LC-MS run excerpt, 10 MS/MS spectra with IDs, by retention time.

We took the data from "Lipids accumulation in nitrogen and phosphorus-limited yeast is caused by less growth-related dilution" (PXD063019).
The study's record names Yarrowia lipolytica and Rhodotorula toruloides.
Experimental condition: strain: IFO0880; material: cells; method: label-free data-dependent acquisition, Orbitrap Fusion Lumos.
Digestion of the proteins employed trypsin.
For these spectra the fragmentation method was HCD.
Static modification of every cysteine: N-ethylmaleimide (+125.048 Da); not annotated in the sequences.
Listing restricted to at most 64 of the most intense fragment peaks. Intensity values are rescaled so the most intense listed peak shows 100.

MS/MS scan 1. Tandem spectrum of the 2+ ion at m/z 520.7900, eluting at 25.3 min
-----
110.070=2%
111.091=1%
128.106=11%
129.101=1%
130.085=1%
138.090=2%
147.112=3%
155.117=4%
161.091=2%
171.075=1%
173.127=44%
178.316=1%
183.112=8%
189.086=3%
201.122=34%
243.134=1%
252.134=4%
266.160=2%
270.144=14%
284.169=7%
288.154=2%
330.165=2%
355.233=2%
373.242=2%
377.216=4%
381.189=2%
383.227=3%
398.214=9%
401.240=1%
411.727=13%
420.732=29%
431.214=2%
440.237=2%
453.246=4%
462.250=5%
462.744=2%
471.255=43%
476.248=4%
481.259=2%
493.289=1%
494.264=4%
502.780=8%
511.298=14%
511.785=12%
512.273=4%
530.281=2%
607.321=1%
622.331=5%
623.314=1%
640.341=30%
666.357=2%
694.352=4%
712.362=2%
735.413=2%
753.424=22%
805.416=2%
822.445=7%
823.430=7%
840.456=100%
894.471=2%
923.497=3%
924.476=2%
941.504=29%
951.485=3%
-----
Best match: VTSLEINHK - 99%
Modifications: none; Bonds covered: 8 of 8; Measured neutral mass: 1039.565 Da
Ion assignments:
mz,ion
110.070,imm(H)
129.101,y1-H2O
130.085,y1-NH3
147.112,y1
161.091,int(TS-CO)
171.075,int(TS-H2O)
173.127,a2
183.112,b2-H2O
189.086,int(TS)
201.122,b2
243.134,int(LE)
266.160,y2-H2O
270.144,b3-H2O
284.169,y2
288.154,b3
330.165,int(SLE)
373.242,a4
377.216,y6^2
381.189,y3-NH3
383.227,b4-H2O
398.214,y3
401.240,b4
411.727,y7-H2O^2
420.732,y7^2
431.214,int(TSLE)
462.250,y8-H2O^2
462.744,y8-NH3^2
471.255,y8^2
493.289,y4-H2O
511.298,y4
511.785,precursor-H2O^2
512.273,precursor-NH3^2
530.281,b5
622.331,y5-H2O
623.314,y5-NH3
640.341,y5
735.413,y6-H2O
753.424,y6
822.445,y7-H2O
823.430,y7-NH3
840.456,y7
894.471,b8
923.497,y8-H2O
924.476,y8-NH3
941.504,y8

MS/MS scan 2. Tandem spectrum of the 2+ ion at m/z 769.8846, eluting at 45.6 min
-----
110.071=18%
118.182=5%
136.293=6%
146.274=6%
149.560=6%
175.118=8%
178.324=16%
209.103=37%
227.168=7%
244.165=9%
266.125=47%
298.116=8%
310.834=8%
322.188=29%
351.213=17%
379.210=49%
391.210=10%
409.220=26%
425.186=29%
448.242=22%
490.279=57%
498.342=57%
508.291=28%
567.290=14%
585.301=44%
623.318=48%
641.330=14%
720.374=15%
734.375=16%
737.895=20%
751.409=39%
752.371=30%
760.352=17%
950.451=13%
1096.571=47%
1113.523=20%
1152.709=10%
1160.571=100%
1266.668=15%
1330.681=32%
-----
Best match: AHGLPTSM(+15.99)DDPLIR - 90%
Modifications: oxidation on M8; Bonds covered: 6 of 13; Measured neutral mass: 1537.755 Da
Ion assignments:
mz,ion
110.071,imm(H)
175.118,y1
209.103,b2
266.125,b3
351.213,a4
379.210,b4
498.342,y4
734.375,y13^2
1096.571,y10-CH4SO
1160.571,y10
1266.668,y12-CH4SO
1330.681,y12

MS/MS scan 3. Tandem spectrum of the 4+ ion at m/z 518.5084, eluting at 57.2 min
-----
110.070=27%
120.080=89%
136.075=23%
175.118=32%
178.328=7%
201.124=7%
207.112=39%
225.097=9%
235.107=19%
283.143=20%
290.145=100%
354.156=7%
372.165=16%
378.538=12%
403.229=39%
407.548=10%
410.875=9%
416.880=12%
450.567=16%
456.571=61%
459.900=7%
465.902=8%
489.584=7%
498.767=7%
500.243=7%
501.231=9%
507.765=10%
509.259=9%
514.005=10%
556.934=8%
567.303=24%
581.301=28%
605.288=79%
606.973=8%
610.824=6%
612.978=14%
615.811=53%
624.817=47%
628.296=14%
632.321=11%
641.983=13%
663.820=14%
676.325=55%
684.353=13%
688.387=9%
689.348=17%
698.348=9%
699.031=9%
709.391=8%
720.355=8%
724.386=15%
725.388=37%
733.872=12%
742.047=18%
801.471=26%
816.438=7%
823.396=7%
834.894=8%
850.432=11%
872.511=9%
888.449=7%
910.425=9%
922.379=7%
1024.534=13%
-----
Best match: FSHFLLAHAHSFASDLDR - 99%
Modifications: none; Bonds covered: 14 of 17; Measured neutral mass: 2070.004 Da
Ion assignments:
mz,ion
110.070,imm(H)
120.080,imm(F)
175.118,y1
207.112,a2
225.097,int(SH)
235.107,b2
290.145,y2
354.156,b3-H2O
372.165,b3
403.229,y3
416.880,b11^3
465.902,b12^3
489.584,b13^3
500.243,y4-H2O
514.005,precursor-H2O^4
556.934,b15^3
581.301,b10^2
605.288,y5
612.978,y16^3
615.811,b11-H2O^2
624.817,b11^2
628.296,y11^2
632.321,b5
641.983,y17^3
663.820,y12^2
676.325,y6
689.348,b12-H2O^2
698.348,b12^2
720.355,y13^2
733.872,b13^2
816.438,b7
823.396,y7
834.894,b15^2
850.432,y15^2
910.425,y8
1024.534,b9

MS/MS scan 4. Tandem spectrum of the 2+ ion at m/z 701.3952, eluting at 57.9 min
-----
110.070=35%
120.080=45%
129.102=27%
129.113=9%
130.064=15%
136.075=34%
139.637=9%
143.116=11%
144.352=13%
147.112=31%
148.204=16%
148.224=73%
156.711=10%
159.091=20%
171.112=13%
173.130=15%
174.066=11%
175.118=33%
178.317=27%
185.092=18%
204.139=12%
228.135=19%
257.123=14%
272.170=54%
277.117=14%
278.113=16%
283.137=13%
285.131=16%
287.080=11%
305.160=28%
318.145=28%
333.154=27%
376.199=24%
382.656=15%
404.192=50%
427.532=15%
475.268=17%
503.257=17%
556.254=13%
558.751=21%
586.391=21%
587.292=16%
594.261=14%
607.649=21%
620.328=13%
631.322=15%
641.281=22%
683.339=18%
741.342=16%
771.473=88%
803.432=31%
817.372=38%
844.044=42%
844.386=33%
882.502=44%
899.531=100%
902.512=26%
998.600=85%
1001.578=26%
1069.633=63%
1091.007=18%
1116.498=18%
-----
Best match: AGGFAVQGQGGLLVK - 90%
Modifications: none; Bonds covered: 6 of 14; Measured neutral mass: 1400.776 Da
Ion assignments:
mz,ion
120.080,imm(F)
129.102,y1-H2O
147.112,y1
228.135,int(GGL)
305.160,a4
333.154,b4
376.199,a5
404.192,b5
475.268,a6
503.257,b6
586.391,y6
631.322,b7
771.473,y8
882.502,y9-NH3
899.531,y9
998.600,y10
1069.633,y11

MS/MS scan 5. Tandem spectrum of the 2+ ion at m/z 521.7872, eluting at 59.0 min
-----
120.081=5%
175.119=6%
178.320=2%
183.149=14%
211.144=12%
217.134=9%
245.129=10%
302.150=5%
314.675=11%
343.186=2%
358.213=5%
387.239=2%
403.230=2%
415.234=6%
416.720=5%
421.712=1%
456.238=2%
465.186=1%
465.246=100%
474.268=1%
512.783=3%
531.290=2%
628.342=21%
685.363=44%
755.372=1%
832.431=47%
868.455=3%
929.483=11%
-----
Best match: LPFGPGALDR - 99%
Modifications: none; Bonds covered: 8 of 9; Source protein: Uncharacterized protein (FGENESH: predicted gene_6.189, A0A0K3CJQ9); Location: 522-531; Species: Rhodotorula toruloides; Measured neutral mass: 1041.560 Da
Ion assignments:
mz,ion
120.081,imm(F)
175.119,y1
183.149,a2
211.144,b2
217.134,int(PF-CO)
245.129,int(PF)
302.150,int(PFG)
314.675,y6^2
343.186,y7^2
358.213,b3
387.239,a4
403.230,y3
415.234,b4
416.720,y8^2
456.238,y9-H2O^2
465.246,y9^2
474.268,y4
512.783,precursor-H2O^2
531.290,y5
628.342,y6
685.363,y7
832.431,y8
868.455,b9
929.483,y9

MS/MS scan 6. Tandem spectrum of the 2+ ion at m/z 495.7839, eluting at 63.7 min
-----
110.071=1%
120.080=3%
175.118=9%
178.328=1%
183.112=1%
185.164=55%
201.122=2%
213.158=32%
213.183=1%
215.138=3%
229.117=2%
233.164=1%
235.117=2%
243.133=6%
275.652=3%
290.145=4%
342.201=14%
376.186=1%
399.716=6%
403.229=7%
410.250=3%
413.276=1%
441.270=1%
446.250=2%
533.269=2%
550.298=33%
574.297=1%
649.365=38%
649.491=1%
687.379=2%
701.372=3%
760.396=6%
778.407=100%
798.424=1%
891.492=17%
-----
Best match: VLEVFIDR - 99%
Modifications: none; Bonds covered: 7 of 7; Measured neutral mass: 989.553 Da
Ion assignments:
mz,ion
120.080,imm(F)
175.118,y1
185.164,a2
201.122,int(EV-CO)
213.158,b2
215.138,int(LE-CO)
229.117,int(EV)
243.133,int(LE)
275.652,y4^2
290.145,y2
342.201,b3
376.186,int(EVF)
403.229,y3
413.276,a4
441.270,b4
446.250,y7^2
533.269,y4-NH3
550.298,y4
649.365,y5
760.396,y6-H2O
778.407,y6
891.492,y7

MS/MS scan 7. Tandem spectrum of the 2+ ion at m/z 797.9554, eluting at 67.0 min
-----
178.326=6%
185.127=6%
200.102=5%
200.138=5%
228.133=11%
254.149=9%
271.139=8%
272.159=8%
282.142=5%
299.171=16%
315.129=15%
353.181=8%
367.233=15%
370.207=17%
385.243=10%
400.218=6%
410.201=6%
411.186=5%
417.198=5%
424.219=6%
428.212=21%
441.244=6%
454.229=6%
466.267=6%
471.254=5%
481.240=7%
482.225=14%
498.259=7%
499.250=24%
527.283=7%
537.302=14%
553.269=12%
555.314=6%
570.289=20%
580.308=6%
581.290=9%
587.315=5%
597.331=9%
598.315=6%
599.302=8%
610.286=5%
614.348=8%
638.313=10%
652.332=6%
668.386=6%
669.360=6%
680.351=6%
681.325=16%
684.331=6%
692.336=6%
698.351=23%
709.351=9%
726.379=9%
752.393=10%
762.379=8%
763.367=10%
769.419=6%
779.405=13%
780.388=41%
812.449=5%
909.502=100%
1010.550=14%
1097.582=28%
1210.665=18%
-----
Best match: AISILSTPPTPEVAAK - 99%
Modifications: none; Bonds covered: 8 of 15; Measured neutral mass: 1593.896 Da
Ion assignments:
mz,ion
185.127,b2
200.138,y2-H2O
254.149,b3-H2O
272.159,b3
367.233,b4-H2O
385.243,b4
614.348,y6
812.449,y8
909.502,y9
1010.550,y10
1097.582,y11
1210.665,y12

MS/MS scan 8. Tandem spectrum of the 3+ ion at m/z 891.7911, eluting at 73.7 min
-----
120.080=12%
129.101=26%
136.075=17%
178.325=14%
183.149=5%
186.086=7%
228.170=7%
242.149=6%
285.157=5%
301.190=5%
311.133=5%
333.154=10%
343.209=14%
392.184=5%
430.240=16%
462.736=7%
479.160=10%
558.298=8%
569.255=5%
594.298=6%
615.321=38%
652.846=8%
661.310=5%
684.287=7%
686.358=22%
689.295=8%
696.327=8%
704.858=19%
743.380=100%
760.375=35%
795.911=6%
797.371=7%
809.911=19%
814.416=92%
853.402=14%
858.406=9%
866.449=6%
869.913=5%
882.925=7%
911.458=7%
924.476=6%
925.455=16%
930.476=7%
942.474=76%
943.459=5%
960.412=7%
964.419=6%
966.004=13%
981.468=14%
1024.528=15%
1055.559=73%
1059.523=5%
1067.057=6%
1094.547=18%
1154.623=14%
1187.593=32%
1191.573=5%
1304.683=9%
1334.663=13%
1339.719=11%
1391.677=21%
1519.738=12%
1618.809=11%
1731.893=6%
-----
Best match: VKPDQVEDLYFGQVLQAGAGQSPAR - 99%
Modifications: none; Bonds covered: 15 of 24; Measured neutral mass: 2672.351 Da
Ion assignments:
mz,ion
120.080,imm(F)
136.075,imm(Y)
186.086,int(GQ)
228.170,b2
242.149,int(LQ)
285.157,int(GQV)
333.154,int(FGQ)
343.209,y3
392.184,int(DLY)
430.240,y4
462.736,y10-H2O^2
558.298,y5
569.255,int(PDQVE)
594.298,b10^2
615.321,y6
684.287,int(PDQVED)
686.358,y7
743.380,y8
760.375,b13^2
809.911,b14^2
814.416,y9
866.449,b15^2
925.455,y10-NH3
930.476,b16^2
942.474,y10
966.004,b17^2
1024.528,b9
1055.559,y11
1154.623,y12
1187.593,b10
1334.663,b11
1339.719,y14
1391.677,b12
1519.738,b13
1618.809,b14
1731.893,b15

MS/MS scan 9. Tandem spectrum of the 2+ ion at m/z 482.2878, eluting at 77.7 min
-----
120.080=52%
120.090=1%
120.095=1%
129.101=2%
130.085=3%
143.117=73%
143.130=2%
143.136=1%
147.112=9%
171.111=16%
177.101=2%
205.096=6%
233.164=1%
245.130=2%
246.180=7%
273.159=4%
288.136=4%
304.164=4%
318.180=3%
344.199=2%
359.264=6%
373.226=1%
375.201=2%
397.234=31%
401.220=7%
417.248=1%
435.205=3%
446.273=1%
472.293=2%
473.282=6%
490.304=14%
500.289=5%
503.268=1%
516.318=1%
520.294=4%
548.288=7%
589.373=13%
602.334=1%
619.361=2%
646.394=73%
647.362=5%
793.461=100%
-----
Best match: GLFGVMLVK - 99%
Modifications: none; Bonds covered: 7 of 8; Measured neutral mass: 962.561 Da
Ion assignments:
mz,ion
120.080,imm(F)
129.101,y1-H2O
130.085,y1-NH3
143.117,a2
147.112,y1
171.111,b2
177.101,int(FG-CO)
205.096,int(FG)
245.130,int(ML)
246.180,y2
288.136,int(GVM)
304.164,int(FGV)
318.180,b3
344.199,int(VML)
359.264,y3
375.201,b4
397.234,y7^2
401.220,int(GVML)
417.248,int(LFGV)
435.205,int(FGVM)
472.293,y4-H2O
473.282,precursor-H2O^2
490.304,y4
589.373,y5
646.394,y6
793.461,y7

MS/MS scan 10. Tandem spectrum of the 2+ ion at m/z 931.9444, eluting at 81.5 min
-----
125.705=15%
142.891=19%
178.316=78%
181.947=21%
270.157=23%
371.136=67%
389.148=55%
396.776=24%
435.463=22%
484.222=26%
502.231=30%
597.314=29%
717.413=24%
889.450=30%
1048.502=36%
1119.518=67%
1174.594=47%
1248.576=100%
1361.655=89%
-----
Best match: EMQLLEADPFDVEAQK - 90%
Modifications: none; Bonds covered: 5 of 15; Measured neutral mass: 1861.874 Da
Ion assignments:
mz,ion
371.136,b3-H2O
389.148,b3
484.222,b4-H2O
502.231,b4
597.314,b5-H2O
1048.502,y9
1119.518,y10
1248.576,y11
1361.655,y12